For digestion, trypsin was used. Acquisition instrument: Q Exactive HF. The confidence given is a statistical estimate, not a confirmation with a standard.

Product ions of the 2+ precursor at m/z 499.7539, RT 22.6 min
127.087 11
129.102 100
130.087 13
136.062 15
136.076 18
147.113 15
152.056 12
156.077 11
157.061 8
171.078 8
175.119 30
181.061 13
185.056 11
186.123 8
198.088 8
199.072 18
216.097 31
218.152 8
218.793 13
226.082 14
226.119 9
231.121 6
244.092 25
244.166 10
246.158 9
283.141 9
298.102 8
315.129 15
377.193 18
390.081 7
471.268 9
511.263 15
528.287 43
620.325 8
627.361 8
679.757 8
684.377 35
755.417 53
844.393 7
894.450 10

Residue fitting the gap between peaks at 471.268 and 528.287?
The separation is 57.019, consistent with glycine (G) at residue mass 57.021.

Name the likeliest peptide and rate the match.
NEAGVGPQAR (high, 99%)

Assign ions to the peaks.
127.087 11 n/a
129.102 100 n/a
130.087 13 n/a
136.062 15 n/a
136.076 18 n/a
147.113 15 n/a
152.056 12 n/a
156.077 11 n/a
157.061 8 n/a
171.078 8 n/a
175.119 30 y1
181.061 13 n/a
185.056 11 n/a
186.123 8 n/a
198.088 8 n/a
199.072 18 n/a
216.097 31 a2
218.152 8 n/a
218.793 13 n/a
226.082 14 b2-H2O
226.119 9 int. PQ
231.121 6 n/a
244.092 25 b2
244.166 10 n/a
246.158 9 y2
283.141 9 int. GPQ
298.102 8 b3-NH3
315.129 15 b3
377.193 18 n/a
390.081 7 n/a
471.268 9 y4
511.263 15 y5-NH3
528.287 43 y5
620.325 8 n/a
627.361 8 y6
679.757 8 n/a
684.377 35 y7
755.417 53 y8
844.393 7 n/a
894.450 10 n/a

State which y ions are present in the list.
y1, y2, y4, y5, y6, y7 and y8.

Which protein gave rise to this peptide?
Uncharacterized protein (ALT_2405, A0AAN4PE96, Aspergillus lentulus), residues 115 to 124 (other genes whose proteins hold it: 1).

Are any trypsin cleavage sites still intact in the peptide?
There are none.